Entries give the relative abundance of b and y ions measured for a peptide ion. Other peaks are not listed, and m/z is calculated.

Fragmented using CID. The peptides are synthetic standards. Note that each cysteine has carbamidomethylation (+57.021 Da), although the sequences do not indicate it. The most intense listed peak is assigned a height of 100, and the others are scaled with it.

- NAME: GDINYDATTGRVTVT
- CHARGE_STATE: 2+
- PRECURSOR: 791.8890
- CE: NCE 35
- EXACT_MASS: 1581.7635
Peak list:
286.140 | 1 = b3
320.182 | 1 = y3
400.183 | 1 = b4
417.738 | 1 = y8(2+)
419.250 | 2 = y4
453.256 | 1 = y9(2+)
563.246 | 4 = b5
575.351 | 3 = y5
582.768 | 2 = b11(2+)
592.301 | 1 = y11(2+)
632.302 | 14 = b12(2+)
632.373 | 14 = y6
649.323 | 1 = y12(2+)
678.273 | 3 = b6
682.826 | 26 = b13(2+)
705.865 | 8 = y13(2+)
732.360 | 100 = b14(2+)
733.420 | 14 = y7
749.310 | 4 = b7
763.378 | 1 = y14(2+)
834.468 | 9 = y8
850.358 | 4 = b8
905.505 | 6 = y9
951.405 | 4 = b9
1008.427 | 1 = b10
1020.532 | 12 = y10
1164.528 | 12 = b11
1183.595 | 4 = y11
1263.596 | 16 = b12
1297.638 | 1 = y12
1364.644 | 10 = b13
1463.713 | 1 = b14

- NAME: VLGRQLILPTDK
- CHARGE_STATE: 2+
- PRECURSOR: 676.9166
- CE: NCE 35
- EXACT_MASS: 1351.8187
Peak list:
213.160 | 1 = b2
262.140 | 5 = y2
270.181 | 1 = b3
363.187 | 4 = y3
390.758 | 1 = b7(2+)
400.250 | 1 = y7(2+)
426.282 | 3 = b4
447.300 | 1 = b8(2+)
460.240 | 49 = y4
464.279 | 1 = y8(2+)
495.827 | 1 = b9(2+)
542.330 | 1 = y9(2+)
546.350 | 1 = b10(2+)
554.341 | 2 = b5
570.840 | 5 = y10(2+)
573.324 | 22 = y5
603.864 | 1 = b11(2+)
627.382 | 3 = y11(2+)
667.425 | 29 = b6
686.408 | 2 = y6
780.509 | 35 = b7
799.492 | 2 = y7
893.593 | 100 = b8
927.551 | 2 = y8
990.646 | 1 = b9
1083.652 | 1 = y9
1091.693 | 5 = b10
1140.674 | 2 = y10
1206.720 | 13 = b11
1253.758 | 1 = y11

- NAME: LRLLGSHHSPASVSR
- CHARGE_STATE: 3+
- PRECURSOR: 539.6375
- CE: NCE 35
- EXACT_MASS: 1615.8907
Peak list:
175.119 | 2 = y1
181.113 | 1 = y3(2+)
224.629 | 1 = y4(2+)
260.148 | 1 = y5(2+)
262.151 | 1 = y2
270.192 | 2 = b2
277.195 | 1 = b5(2+)
308.674 | 2 = y6(2+)
320.711 | 1 = b6(2+)
352.190 | 2 = y7(2+)
361.219 | 1 = y3
383.277 | 1 = b3
389.240 | 6 = b7(2+)
420.720 | 25 = y8(2+)
448.251 | 6 = y4
457.770 | 35 = b8(2+)
489.249 | 3 = y9(2+)
496.361 | 4 = b4
501.286 | 73 = b9(2+)
519.289 | 9 = y5
549.812 | 1 = b10(2+)
553.382 | 2 = b5
561.276 | 2 = y11(2+)
585.331 | 3 = b11(2+)
616.341 | 100 = y6
628.847 | 2 = b12(2+)
640.414 | 5 = b6
674.360 | 7 = y13(2+)
678.381 | 4 = b13(2+)
703.373 | 58 = y7
721.897 | 4 = b14(2+)
752.411 | 3 = y14(2+)
777.473 | 59 = b7
840.432 | 5 = y8
914.532 | 2 = b8
977.491 | 1 = y9
1001.564 | 2 = b9
1121.545 | 1 = y11
1169.654 | 1 = b11

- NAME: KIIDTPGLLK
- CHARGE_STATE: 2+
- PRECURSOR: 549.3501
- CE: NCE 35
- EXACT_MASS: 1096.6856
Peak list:
242.186 | 9 = b2
260.197 | 8 = y2
286.176 | 1 = b5(2+)
334.703 | 1 = b6(2+)
355.270 | 6 = b3
363.213 | 1 = b7(2+)
372.219 | 1 = y7(2+)
373.281 | 2 = y3
419.755 | 2 = b8(2+)
430.302 | 2 = y4
470.297 | 37 = b4
476.297 | 3 = b9(2+)
485.303 | 5 = y9(2+)
527.355 | 23 = y5
571.345 | 3 = b5
628.403 | 47 = y6
668.398 | 1 = b6
725.419 | 4 = b7
743.430 | 34 = y7
838.503 | 17 = b8
856.514 | 100 = y8
951.587 | 33 = b9
969.598 | 98 = y9

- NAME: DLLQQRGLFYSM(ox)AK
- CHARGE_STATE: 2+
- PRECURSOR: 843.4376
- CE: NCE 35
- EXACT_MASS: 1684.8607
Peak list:
342.202 | 1 = b3
365.185 | 1 = y3
406.225 | 1 = b7(2+)
438.220 | 1 = y7(2+)
452.217 | 1 = y4
470.261 | 1 = b4
536.301 | 1 = b9(2+)
598.320 | 1 = b5
608.811 | 1 = y10(2+)
615.281 | 1 = y5
617.833 | 1 = b10(2+)
661.349 | 1 = b11(2+)
672.840 | 1 = y11(2+)
729.382 | 2 = y12(2+)
734.866 | 1 = b12(2+)
754.421 | 10 = b6
762.349 | 2 = y6
770.385 | 1 = b13(2+)
785.924 | 13 = y13(2+)
811.442 | 100 = b7
875.433 | 1 = y7
924.526 | 3 = b8
932.455 | 1 = y8
1071.595 | 4 = b9
1088.556 | 1 = y9
1216.614 | 1 = y10
1234.658 | 4 = b10
1321.690 | 1 = b11
1344.673 | 1 = y11
1457.757 | 1 = y12
1468.725 | 1 = b12
1539.762 | 1 = b13
1570.841 | 1 = y13

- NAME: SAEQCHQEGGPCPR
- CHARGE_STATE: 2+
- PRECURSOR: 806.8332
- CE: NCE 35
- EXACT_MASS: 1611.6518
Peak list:
272.172 | 16 = y2
416.178 | 22 = b4
421.167 | 5 = b7(2+)
432.202 | 5 = y3
514.199 | 11 = b9(2+)
519.233 | 19 = y9(2+)
529.255 | 34 = y4
576.208 | 19 = b5
586.277 | 19 = y5
599.248 | 9 = y10(2+)
643.298 | 100 = y6
663.277 | 21 = y11(2+)
713.267 | 20 = b6
719.777 | 7 = b13(2+)
727.799 | 60 = y12(2+)
763.317 | 16 = y13(2+)
772.341 | 82 = y7
841.326 | 44 = b7
900.399 | 72 = y8
970.368 | 42 = b8
1027.390 | 15 = b9
1037.458 | 83 = y9
1084.411 | 19 = b10
1197.489 | 48 = y10
1341.495 | 13 = b12
1438.547 | 22 = b13

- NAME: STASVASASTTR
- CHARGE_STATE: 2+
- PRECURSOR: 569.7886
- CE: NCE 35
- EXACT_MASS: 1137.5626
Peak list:
175.119 | 1 = y1
189.087 | 1 = b2
260.124 | 2 = b3
276.167 | 3 = y2
347.156 | 5 = b4
347.180 | 5 = y7(2+)
377.214 | 13 = y3
396.714 | 1 = y8(2+)
440.230 | 1 = y9(2+)
446.225 | 20 = b5
464.246 | 36 = y4
475.749 | 17 = y10(2+)
517.262 | 20 = b6
526.273 | 2 = y11(2+)
535.283 | 44 = y5
604.294 | 12 = b7
622.315 | 73 = y6
675.331 | 10 = b8
693.353 | 100 = y7
762.363 | 6 = b9
792.421 | 10 = y8
863.411 | 2 = b10
879.453 | 11 = y9
950.490 | 7 = y10
964.458 | 1 = b11

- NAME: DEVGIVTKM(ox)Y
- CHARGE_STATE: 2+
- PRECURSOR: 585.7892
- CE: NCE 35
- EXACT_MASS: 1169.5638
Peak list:
182.081 | 19 = y1
245.077 | 33 = b2
329.117 | 41 = y2
329.167 | 41 = y5(2+)
344.145 | 21 = b3
401.167 | 21 = b4
414.220 | 1 = y7(2+)
421.735 | 4 = b8(2+)
457.212 | 30 = y3
463.754 | 36 = y8(2+)
495.252 | 89 = b9(2+)
514.251 | 65 = b5
528.276 | 4 = y9(2+)
558.259 | 72 = y4
613.319 | 32 = b6
657.328 | 100 = y5
714.367 | 21 = b7
770.412 | 11 = y6
827.433 | 57 = y7
842.462 | 41 = b8
926.502 | 19 = y8
989.497 | 55 = b9

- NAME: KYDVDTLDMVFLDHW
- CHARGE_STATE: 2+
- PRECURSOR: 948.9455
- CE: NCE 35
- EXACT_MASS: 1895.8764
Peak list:
292.166 | 4 = b2
342.156 | 19 = y2
407.193 | 11 = b3
418.213 | 1 = b7(2+)
457.183 | 11 = y3
474.226 | 1 = y7(2+)
506.261 | 10 = b4
541.247 | 1 = b9(2+)
570.267 | 14 = y4
588.281 | 1 = y9(2+)
621.288 | 31 = b5
664.316 | 1 = b11(2+)
696.319 | 1 = y11(2+)
717.336 | 61 = y5
722.336 | 8 = b6
778.371 | 1 = b13(2+)
803.366 | 1 = y13(2+)
816.404 | 23 = y6
835.420 | 26 = b7
846.901 | 100 = b14(2+)
884.898 | 5 = y14(2+)
947.444 | 1 = y7
950.447 | 4 = b8
1062.471 | 51 = y8
1081.487 | 18 = b9
1175.555 | 24 = y9
1180.555 | 58 = b10
1276.603 | 58 = y10
1327.624 | 22 = b11
1391.630 | 45 = y11
1440.708 | 27 = b12
1490.698 | 25 = y12
1555.735 | 53 = b13
1605.725 | 28 = y13
1692.794 | 2 = b14
1768.789 | 20 = y14

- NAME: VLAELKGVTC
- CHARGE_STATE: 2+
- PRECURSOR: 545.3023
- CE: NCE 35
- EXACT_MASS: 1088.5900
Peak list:
179.048 | 21 = y1
213.160 | 21 = b2
280.096 | 77 = y2
284.197 | 4 = b3
339.186 | 7 = y6(2+)
413.239 | 5 = b4
436.186 | 39 = y4
439.226 | 36 = y8(2+)
456.282 | 7 = b9(2+)
495.768 | 17 = y9(2+)
526.324 | 21 = b5
564.281 | 66 = y5
654.419 | 18 = b6
677.365 | 8 = y6
806.408 | 24 = y7
810.508 | 69 = b8
877.445 | 100 = y8
911.556 | 22 = b9